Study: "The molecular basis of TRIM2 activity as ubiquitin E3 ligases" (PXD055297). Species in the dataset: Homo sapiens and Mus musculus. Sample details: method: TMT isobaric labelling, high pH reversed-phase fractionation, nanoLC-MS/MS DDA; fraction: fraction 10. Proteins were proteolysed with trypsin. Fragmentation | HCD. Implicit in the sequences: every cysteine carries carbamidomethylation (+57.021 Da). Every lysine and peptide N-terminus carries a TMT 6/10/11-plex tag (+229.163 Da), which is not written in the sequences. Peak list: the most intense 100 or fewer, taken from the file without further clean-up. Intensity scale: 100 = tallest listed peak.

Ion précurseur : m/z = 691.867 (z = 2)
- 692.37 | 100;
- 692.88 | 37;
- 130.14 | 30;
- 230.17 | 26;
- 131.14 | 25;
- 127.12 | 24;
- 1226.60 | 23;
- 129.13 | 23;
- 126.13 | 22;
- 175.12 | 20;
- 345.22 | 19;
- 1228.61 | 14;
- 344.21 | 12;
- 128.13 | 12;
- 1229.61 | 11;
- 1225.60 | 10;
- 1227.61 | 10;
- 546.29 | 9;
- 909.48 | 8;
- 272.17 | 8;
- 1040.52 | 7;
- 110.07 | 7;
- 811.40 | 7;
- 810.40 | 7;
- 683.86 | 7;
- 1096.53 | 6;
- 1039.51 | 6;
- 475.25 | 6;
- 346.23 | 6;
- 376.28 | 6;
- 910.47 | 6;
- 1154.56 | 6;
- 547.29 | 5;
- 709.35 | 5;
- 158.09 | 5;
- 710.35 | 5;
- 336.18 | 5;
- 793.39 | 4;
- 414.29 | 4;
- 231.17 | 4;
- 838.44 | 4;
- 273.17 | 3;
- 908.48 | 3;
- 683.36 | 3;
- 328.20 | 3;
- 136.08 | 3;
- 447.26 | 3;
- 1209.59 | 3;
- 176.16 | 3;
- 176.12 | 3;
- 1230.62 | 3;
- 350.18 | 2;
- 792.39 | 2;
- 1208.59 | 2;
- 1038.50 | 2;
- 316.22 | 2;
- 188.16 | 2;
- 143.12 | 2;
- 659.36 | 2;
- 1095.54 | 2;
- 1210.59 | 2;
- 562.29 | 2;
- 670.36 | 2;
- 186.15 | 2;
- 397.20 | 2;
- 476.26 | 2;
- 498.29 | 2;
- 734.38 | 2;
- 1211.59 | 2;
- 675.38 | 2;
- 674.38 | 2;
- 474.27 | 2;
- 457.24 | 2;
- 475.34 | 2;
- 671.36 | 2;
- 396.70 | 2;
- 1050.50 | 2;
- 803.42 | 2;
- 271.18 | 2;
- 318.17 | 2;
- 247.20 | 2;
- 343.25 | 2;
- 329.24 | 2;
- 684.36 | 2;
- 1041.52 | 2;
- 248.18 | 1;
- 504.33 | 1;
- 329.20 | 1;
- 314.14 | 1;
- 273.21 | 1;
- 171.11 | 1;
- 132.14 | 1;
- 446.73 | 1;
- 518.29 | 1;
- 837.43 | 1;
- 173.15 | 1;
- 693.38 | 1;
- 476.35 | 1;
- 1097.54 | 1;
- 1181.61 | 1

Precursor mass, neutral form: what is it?
Result 1381.719 Da; calc: (m/z − 1.00728) × 2.

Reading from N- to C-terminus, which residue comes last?
Residue: arginine (R).

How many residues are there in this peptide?
10 amino acid residues.

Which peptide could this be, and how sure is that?
NMAYTVEGIR
Probability correct: 99%

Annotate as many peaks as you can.
reporter = 126.13, reporter = 127.12, reporter = 128.13, reporter = 129.13, reporter = 130.14, reporter = 131.14, reporter 13C = 132.14, immonium Y = 136.08, y1-NH3 = 158.09, y1 = 175.12, y1 13C = 176.12, cleaved tag = 230.17, cleaved tag 13C = 231.17, y2-NH3 = 271.18, a1 = 316.22, y3-NH3 = 328.20, y3-NH3 13C = 329.20, b1 = 344.21, y3 = 345.22, y3 13C = 346.23, a2 = 447.26, b2-H2O = 457.24, y4 = 474.27, b2 = 475.25, b2 13C = 476.26, a3 = 518.29, b3 = 546.29, b3 13C = 547.29, y6 = 674.38, parent-NH3++ = 683.36, b4 = 709.35, b5-H2O = 792.39, b5 = 810.40, b5 13C = 811.40, y7 = 837.43, y8 = 908.48, b6 = 909.48, b7 = 1038.50, y9 = 1039.51, y9 13C = 1040.52, y9 13C2 = 1041.52, b8 = 1095.54

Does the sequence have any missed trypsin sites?
Zero.

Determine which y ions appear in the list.
y1, y3, y4, y6, y7, y8 and y9.